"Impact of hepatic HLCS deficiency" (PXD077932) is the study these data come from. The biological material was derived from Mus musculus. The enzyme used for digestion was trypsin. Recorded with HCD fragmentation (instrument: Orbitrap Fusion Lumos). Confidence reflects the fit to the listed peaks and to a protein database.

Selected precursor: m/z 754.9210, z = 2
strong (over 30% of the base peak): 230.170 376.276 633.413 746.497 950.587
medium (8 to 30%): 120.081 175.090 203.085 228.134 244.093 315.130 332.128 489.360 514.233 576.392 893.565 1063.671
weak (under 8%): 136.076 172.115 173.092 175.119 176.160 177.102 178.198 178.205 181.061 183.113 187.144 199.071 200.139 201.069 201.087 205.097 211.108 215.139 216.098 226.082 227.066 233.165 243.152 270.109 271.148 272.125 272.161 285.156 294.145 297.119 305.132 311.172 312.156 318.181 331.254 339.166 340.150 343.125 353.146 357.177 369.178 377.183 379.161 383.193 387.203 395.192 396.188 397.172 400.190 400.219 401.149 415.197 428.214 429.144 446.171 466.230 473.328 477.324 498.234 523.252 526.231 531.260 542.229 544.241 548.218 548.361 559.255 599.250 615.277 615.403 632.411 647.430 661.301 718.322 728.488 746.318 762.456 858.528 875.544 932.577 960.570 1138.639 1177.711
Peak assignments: 376.276: y1 +K(tmt) | 489.360: y2 +L | 576.392: y3 +S | 633.413: y4 +G | 746.497: y5 +L | 893.565: y6 +F | 950.587: y7 +G | 1063.671: y8 +L | 1177.711: y9 +N | 203.085: b2 +MA | 332.128: b3 +E | 446.171: b4 +N | 559.255: b5 +L | 615.403: y4-H2O | 728.488: y5-H2O | 932.577: y7-H2O | 429.144: b4-NH3 | 542.229: b5-NH3 | 599.250: b6-NH3 | 746.318: b7-NH3 | 175.090: a2 | 531.260: a5 | 173.092: AE-CO internal | 177.102: GF-CO internal | 200.139: NL-CO internal | 201.087: AE internal | 205.097: GF internal | 216.098: EN-CO internal | 226.082: EN-H2O internal | 228.134: NL internal | 244.093: EN internal | 285.156: NLG internal | 297.119: AEN-H2O internal | 315.130: AEN internal | 318.181: LGF internal | 339.166: ENL-H2O internal | 357.177: ENL internal | 428.214: AENL internal | 120.081: imm F | 230.170: intact tag
Peptide call: MAENLGFLGSLK(tmt), 0.99
Modifications: a TMT 6/10/11-plex tag on K12
Elemental formula: C65[13C]4H114N15[15N]O19S
Intensity explained: 77%
Bonds covered: 10 of 11
Organism: Mus musculus
Order not shown by the fragments: M1-A2